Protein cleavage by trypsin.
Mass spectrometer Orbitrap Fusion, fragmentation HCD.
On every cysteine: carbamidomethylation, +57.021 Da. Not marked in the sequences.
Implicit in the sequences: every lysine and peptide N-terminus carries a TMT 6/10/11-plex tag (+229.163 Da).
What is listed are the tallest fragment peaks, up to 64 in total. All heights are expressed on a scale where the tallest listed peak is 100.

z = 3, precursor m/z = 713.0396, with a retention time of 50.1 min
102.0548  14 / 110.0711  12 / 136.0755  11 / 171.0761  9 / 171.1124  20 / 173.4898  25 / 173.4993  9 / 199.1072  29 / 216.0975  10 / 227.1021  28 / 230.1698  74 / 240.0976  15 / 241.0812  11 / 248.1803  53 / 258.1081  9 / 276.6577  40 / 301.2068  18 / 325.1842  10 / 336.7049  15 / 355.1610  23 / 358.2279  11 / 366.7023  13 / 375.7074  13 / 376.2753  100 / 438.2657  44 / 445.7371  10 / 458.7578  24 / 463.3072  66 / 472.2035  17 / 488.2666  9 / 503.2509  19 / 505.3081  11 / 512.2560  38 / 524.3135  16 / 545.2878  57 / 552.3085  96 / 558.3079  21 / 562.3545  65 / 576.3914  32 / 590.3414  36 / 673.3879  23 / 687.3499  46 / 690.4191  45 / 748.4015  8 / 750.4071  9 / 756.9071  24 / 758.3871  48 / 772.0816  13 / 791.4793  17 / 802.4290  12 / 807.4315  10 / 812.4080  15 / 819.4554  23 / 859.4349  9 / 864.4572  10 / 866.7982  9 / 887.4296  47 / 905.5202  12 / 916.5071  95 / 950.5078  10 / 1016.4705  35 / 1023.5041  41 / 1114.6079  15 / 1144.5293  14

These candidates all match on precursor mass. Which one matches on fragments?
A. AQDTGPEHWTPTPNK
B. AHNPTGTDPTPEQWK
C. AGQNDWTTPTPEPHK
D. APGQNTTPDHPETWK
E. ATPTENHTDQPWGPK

AHNPTGTDPTPEQWK (B). b and y ions with a match: 2 for A, 17 for B, 3 for C, 3 for D and 2 for E.

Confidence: 99%
Peak labels:
ion	m/z
y1+	376.2753
y2+	562.3545
y3+	690.4191
y4+	819.4554
y5+	916.5071
y5++	458.7578
y7+	1114.6079
b1+	301.2068
b2+	438.2657
b3+	552.3085
b3++	276.6577
b4++	325.1842
b5+	750.4071
b5++	375.7074
b6+	807.4315
b8+	1023.5041
b8++	512.2560
y3-NH3+	673.3879
y4-NH3+	802.4290
b5-H2O++	366.7023
b7-H2O++	445.7371
b8-H2O++	503.2509
a3+	524.3135
PT-CO internal	171.1124
PT internal	199.1072
PE internal	227.1021
EQ-H2O internal	240.0976
EQ internal	258.1081
PEQ internal	355.1610
PTGTD internal	472.2035
imm E	102.0548
imm H	110.0711
whole tag	230.1698